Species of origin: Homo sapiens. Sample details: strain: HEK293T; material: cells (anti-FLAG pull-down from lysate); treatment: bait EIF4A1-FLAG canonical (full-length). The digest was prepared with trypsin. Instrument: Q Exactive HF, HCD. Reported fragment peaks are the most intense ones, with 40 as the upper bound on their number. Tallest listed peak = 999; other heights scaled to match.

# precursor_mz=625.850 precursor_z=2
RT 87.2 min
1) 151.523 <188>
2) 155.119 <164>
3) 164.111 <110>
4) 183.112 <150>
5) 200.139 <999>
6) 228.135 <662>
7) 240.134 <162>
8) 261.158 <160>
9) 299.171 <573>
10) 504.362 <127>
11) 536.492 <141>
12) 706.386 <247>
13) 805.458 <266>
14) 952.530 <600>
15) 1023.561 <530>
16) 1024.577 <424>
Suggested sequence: NLAFVANLFNK, 0.99
Modifications: none
Chemical formula: C59H91N15O15
Calculated mass: 1249.6819 Da
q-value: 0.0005
Protein's organism: Homo sapiens
Peptide ends: one end was not made by the enzyme
Order taken from the database: N1-L2, A6-F9, N10-K11
Ion assignments:
1) 151.523 <188> n/a
2) 155.119 <164> n/a
3) 164.111 <110> n/a
4) 183.112 <150> n/a
5) 200.139 <999> a2
6) 228.135 <662> b2
7) 240.134 <162> n/a
8) 261.158 <160> y2
9) 299.171 <573> b3
10) 504.362 <127> n/a
11) 536.492 <141> n/a
12) 706.386 <247> y6
13) 805.458 <266> y7
14) 952.530 <600> y8
15) 1023.561 <530> y9
16) 1024.577 <424> n/a